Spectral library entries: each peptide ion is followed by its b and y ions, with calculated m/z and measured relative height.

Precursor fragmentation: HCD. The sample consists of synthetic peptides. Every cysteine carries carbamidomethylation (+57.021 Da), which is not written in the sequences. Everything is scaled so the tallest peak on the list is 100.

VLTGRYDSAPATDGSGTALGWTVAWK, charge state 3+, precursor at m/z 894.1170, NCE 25
* 147.113 : 7 y1
* 213.160 : 8 b2
* 333.192 : 9 y2
* 404.229 : 13 y3
* 503.298 : 5 y4
* 530.775 : 4 b10^2
* 566.293 : 3 b11^2
* 604.345 : 8 y5
* 702.841 : 5 b14^2
* 746.357 : 5 b15^2
* 775.386 : 3 y15^2
* 790.425 : 8 y6
* 805.420 : 6 b7
* 825.392 : 8 b17^2
* 847.446 : 38 y7
* 859.431 : 14 y17^2
* 860.910 : 8 b18^2
* 892.452 : 7 b8
* 894.949 : 100 y18^2
* 917.453 : 7 b19^2
* 960.530 : 22 y8
* 963.489 : 44 b9
* 1031.567 : 11 y9
* 1131.579 : 8 b11
* 1132.615 : 13 y10
* 1189.636 : 11 y11
* 1234.596 : 5 y24^2
* 1333.690 : 6 y13
* 1448.717 : 5 y14

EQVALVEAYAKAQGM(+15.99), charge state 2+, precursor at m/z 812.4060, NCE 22
* 166.053 : 14 y1
* 223.075 : 56 y2
* 258.108 : 30 b2
* 351.133 : 15 y3
* 357.177 : 27 b3
* 422.170 : 17 y4
* 428.214 : 32 b4
* 541.298 : 49 b5
* 550.265 : 35 y5
* 598.803 : 2 y11^2
* 621.302 : 41 y6
* 634.321 : 3 y12^2
* 640.366 : 45 b6
* 683.855 : 4 y13^2
* 701.372 : 5 b13^2
* 729.883 : 4 b14^2
* 769.409 : 19 b7
* 784.366 : 59 y7
* 840.446 : 22 b8
* 855.403 : 48 y8
* 984.445 : 100 y9
* 1003.509 : 14 b9
* 1074.547 : 13 b10
* 1083.514 : 66 y10
* 1196.598 : 28 y11
* 1202.642 : 3 b11
* 1267.635 : 24 y12
* 1273.679 : 12 b12
* 1366.703 : 9 y13
* 1401.737 : 19 b13
* 1458.759 : 3 b14

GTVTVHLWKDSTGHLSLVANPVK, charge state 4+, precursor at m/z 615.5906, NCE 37
* 147.113 : 49 y1
* 159.076 : 40 b2
* 246.181 : 13 y2
* 258.145 : 4 b3
* 343.234 : 100 y3
* 359.193 : 7 b4
* 457.277 : 20 y4
* 528.314 : 31 y5
* 567.835 : 3 y11^2
* 573.965 : 3 b16^3
* 595.320 : 8 b6
* 612.822 : 4 b11^2
* 627.382 : 34 y6
* 661.875 : 7 y13^2
* 663.346 : 3 b12^2
* 668.034 : 10 y18^3
* 668.362 : 24 b19^3
* 701.057 : 3 y19^3
* 708.404 : 11 b7
* 719.388 : 15 y14^2
* 734.739 : 6 y20^3
* 740.466 : 23 y7
* 760.386 : 9 b14^2
* 767.762 : 4 y21^3
* 783.436 : 12 y15^2
* 827.499 : 87 y8
* 860.444 : 6 b16^2
* 876.476 : 21 y16^2
* 894.483 : 3 b8
* 916.986 : 4 b17^2
* 933.018 : 12 y17^2
* 940.583 : 33 y9
* 966.521 : 3 b18^2
* 1001.547 : 6 y18^2
* 1002.039 : 9 b19^2
* 1077.641 : 4 y10
* 1134.663 : 7 y11
* 1224.637 : 8 b11
* 1235.711 : 4 y12
* 1322.743 : 4 y13
* 1437.770 : 5 y14

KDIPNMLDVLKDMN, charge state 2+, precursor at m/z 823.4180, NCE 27
* 133.061 : 25 y1
* 244.129 : 35 b2
* 357.213 : 100 b3
* 507.223 : 43 y4
* 620.307 : 39 y5
* 645.315 : 19 y11^2
* 691.871 : 97 b12^2
* 699.349 : 18 b6
* 701.857 : 22 y12^2
* 719.376 : 58 y6
* 757.391 : 90 b13^2
* 812.433 : 26 b7
* 927.460 : 29 b8
* 1026.529 : 43 b9
* 1139.613 : 55 b10
* 1289.623 : 68 y11

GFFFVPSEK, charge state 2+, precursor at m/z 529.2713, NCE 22
* 147.113 : 1 y1
* 205.097 : 35 b2
* 276.155 : 1 y2
* 352.166 : 39 b3
* 353.692 : 1 y6^2
* 363.187 : 2 y3
* 427.226 : 95 y7^2
* 460.240 : 63 y4
* 499.234 : 15 b4
* 500.761 : 3 y8^2
* 559.309 : 51 y5
* 598.302 : 14 b5
* 695.355 : 1 b6
* 706.377 : 100 y6
* 853.445 : 90 y7
* 911.430 : 1 b8

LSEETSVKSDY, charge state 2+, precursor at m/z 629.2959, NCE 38
* 182.081 : 30 y1
* 201.123 : 29 b2
* 297.108 : 7 y2
* 330.166 : 4 b3
* 384.140 : 4 y3
* 459.209 : 3 b4
* 512.235 : 100 y4
* 611.304 : 24 y5
* 698.336 : 25 y6
* 799.383 : 24 y7
* 928.426 : 11 y8
* 1057.468 : 6 y9
* 1076.511 : 2 b10
* 1144.500 : 12 y10

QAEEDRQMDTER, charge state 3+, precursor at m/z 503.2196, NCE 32
* 175.119 : 34 y1
* 200.103 : 5 b2
* 304.162 : 7 y2
* 326.142 : 3 y5^2
* 405.209 : 62 y3
* 468.222 : 42 y7^2
* 520.236 : 48 y4
* 525.735 : 83 y8^2
* 590.257 : 83 y9^2
* 651.277 : 17 y5
* 654.778 : 100 y10^2
* 690.296 : 49 y11^2
* 729.316 : 3 b6
* 779.335 : 8 y6

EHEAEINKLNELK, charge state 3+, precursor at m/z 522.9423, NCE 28
* 147.113 : 41 y1
* 260.197 : 59 y2
* 267.109 : 49 b2
* 308.687 : 2 y5^2
* 372.734 : 11 y6^2
* 389.239 : 2 y3
* 396.151 : 16 b3
* 429.756 : 14 y7^2
* 467.188 : 8 b4
* 486.298 : 19 y8^2
* 503.282 : 35 y4
* 532.772 : 5 b9^2
* 550.819 : 9 y9^2
* 586.338 : 39 y10^2
* 589.794 : 8 b10^2
* 596.231 : 33 b5
* 616.366 : 60 y5
* 650.859 : 100 y11^2
* 654.315 : 18 b11^2
* 709.315 : 19 b6
* 710.857 : 8 b12^2
* 719.388 : 8 y12^2
* 744.461 : 23 y6
* 823.358 : 13 b7
* 858.504 : 18 y7
* 971.588 : 3 y8

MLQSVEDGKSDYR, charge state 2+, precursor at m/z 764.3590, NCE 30
* 175.119 : 17 y1
* 245.132 : 24 b2
* 338.182 : 75 y2
* 373.190 : 34 b3
* 453.209 : 5 y3
* 460.222 : 15 b4
* 534.751 : 5 y9^2
* 540.241 : 27 y4
* 559.291 : 4 b5
* 578.267 : 24 y10^2
* 642.297 : 53 y11^2
* 668.336 : 5 y5
* 698.839 : 44 y12^2
* 725.358 : 62 y6
* 840.385 : 44 y7
* 969.427 : 90 y8
* 1068.496 : 40 y9
* 1155.528 : 100 y10
* 1190.536 : 18 b11
* 1283.586 : 34 y11

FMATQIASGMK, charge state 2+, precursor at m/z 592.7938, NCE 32
* 147.113 : 35 y1
* 278.153 : 4 y2
* 279.116 : 39 b2
* 335.175 : 8 y3
* 350.153 : 9 b3
* 422.207 : 21 y4
* 493.244 : 29 y5
* 519.260 : 3 y10^2
* 606.328 : 23 y6
* 734.387 : 15 y7
* 835.434 : 36 y8
* 906.471 : 100 y9
* 1037.512 : 16 y10
* 1038.475 : 6 b10

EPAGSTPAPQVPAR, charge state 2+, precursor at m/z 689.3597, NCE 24
* 175.119 : 1 y1
* 227.103 : 1 b2
* 298.140 : 2 b3
* 343.209 : 34 y3
* 355.161 : 1 b4
* 418.243 : 10 y8^2
* 442.193 : 2 b5
* 442.277 : 3 y4
* 468.767 : 6 y9^2
* 543.241 : 27 b6
* 570.336 : 1 y5
* 576.312 : 3 y12^2
* 624.838 : 6 y13^2
* 667.389 : 29 y6
* 711.331 : 2 b8
* 738.426 : 4 y7
* 835.478 : 100 y8
* 936.526 : 15 y9
* 1023.558 : 5 y10
* 1035.510 : 3 b11
* 1080.580 : 5 y11
* 1151.617 : 2 y12

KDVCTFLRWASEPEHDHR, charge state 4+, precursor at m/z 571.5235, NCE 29
* 156.593 : 4 y2^2
* 175.119 : 53 y1
* 244.129 : 10 b2
* 282.635 : 26 y4^2
* 312.178 : 100 y2
* 343.198 : 7 b3
* 395.683 : 61 y6^2
* 427.205 : 15 y3
* 564.264 : 30 y4
* 594.289 : 6 y14^3
* 639.327 : 8 b10^2
* 647.632 : 15 y15^3
* 657.972 : 45 b16^3
* 680.655 : 18 y16^3
* 682.843 : 12 b11^2
* 693.306 : 7 y5
* 718.997 : 49 y17^3
* 747.364 : 42 b12^2
* 790.359 : 24 y6
* 860.412 : 11 b14^2
* 890.929 : 18 y14^2
* 970.945 : 13 y15^2